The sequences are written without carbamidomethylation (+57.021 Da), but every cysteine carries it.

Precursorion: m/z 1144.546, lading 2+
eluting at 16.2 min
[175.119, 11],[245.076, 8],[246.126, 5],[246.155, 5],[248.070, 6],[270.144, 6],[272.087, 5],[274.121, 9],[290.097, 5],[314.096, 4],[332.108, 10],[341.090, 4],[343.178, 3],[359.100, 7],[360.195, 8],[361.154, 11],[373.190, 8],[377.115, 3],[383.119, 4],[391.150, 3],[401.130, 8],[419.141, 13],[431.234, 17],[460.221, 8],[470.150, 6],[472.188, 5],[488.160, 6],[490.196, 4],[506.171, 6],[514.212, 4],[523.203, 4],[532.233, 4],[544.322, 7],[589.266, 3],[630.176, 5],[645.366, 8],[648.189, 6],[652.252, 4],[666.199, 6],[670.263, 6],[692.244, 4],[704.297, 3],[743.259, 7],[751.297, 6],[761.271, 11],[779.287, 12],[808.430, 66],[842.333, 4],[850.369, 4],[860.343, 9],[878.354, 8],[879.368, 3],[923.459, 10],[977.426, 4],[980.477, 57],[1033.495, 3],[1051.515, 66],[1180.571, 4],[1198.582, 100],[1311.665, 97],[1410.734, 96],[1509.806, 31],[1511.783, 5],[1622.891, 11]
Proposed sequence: SSDESCLVVLFAGDYTIANAR (confidence 0.99)
Mods: only the fixed ones
Monoisotopic mass: 2287.0791 Da
Share of listed intensity explained: 89%
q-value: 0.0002
Measured neutral mass: 2287.077 Da
Order not shown by the fragments: S1-D3
Annotated peaks:
175.119 y1 +R
246.155 y2 +A
360.195 y3 +N
431.234 y4 +A
544.322 y5 +I
645.366 y6 +T
808.430 y7 +Y
923.459 y8 +D
980.477 y9 +G
1051.515 y10 +A
1198.582 y11 +F
1311.665 y12 +L
1410.734 y13 +V
1509.806 y14 +V
1622.891 y15 +L
290.097 b3 +SSD
419.141 b4 +E
506.171 b5 +S
666.199 b6 +C
779.287 b7 +L
878.354 b8 +V
977.426 b9 +V
1033.495 y10-H2O
1180.571 y11-H2O
272.087 b3-H2O
401.130 b4-H2O
488.160 b5-H2O
648.189 b6-H2O
761.271 b7-H2O
860.343 b8-H2O
245.076 DE internal
246.126 CL-CO internal
248.070 SC internal
274.121 CL internal
314.096 SDE-H2O internal
332.108 SDE internal
359.100 ESC-H2O internal
361.154 SCL internal
373.190 CLV internal
377.115 ESC internal
460.221 SCLV internal
490.196 ESCL internal

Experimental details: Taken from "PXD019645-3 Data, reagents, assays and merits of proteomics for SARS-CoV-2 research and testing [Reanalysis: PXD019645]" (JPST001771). Conditions of this sample: material: cells. Digestion was done with trypsin. Data were collected on Orbitrap Fusion Lumos.